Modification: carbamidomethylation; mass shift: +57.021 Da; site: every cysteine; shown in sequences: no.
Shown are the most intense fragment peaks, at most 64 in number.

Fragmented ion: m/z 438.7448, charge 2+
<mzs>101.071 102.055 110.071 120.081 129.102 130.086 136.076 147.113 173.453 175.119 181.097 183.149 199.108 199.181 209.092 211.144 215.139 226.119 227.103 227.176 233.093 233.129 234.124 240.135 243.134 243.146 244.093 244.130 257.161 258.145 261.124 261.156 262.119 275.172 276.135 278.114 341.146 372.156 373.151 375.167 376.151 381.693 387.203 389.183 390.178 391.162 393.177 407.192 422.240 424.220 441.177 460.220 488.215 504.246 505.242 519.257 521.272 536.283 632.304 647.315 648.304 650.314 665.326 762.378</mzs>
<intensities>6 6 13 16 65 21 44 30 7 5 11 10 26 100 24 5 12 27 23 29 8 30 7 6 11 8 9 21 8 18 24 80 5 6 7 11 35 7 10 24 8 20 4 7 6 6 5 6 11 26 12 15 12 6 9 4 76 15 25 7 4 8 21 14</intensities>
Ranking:
1) ILEPYNK [70%]
2) IIEPYNK [25%]
The sequence fits with Ile and with Leu.
Observed mass: 875.475 Da
Matched peaks (first sequence):
102.055  Imm-E
129.102  y1-H2O
130.086  y1-NH3
136.076  Imm-Y
147.113  y1
199.108  internal EP-CO
199.181  a2
209.092  internal EP-H2O
215.139  internal LE-CO
227.103  internal EP
227.176  b2
233.129  internal PY-CO
243.134  internal LE
243.146  y2-H2O
244.130  y2-NH3
261.124  internal PY
261.156  y2
278.114  internal YN
375.167  internal PYN
407.192  y3-NH3
424.220  y3
504.246  y4-NH3
521.272  y4
632.304  y5-H2O
650.314  y5
Likely interfering peptide: LPENFQK (2+, m/z 438.24): b2 211.144, y2 275.172, y3 422.240, y4 536.283, y5 665.326, y6 762.378

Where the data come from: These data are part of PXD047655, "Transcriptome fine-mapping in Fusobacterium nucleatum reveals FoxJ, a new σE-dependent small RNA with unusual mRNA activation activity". Sample: Fusobacterium nucleatum subsp. nucleatum ATCC 23726. Recorded for this sample: strain: ATCC 23726; material: cells; genome: NZ_CP028109.1. Protease for the digest: trypsin. MS2 spectra: HCD, acquired on Orbitrap Fusion.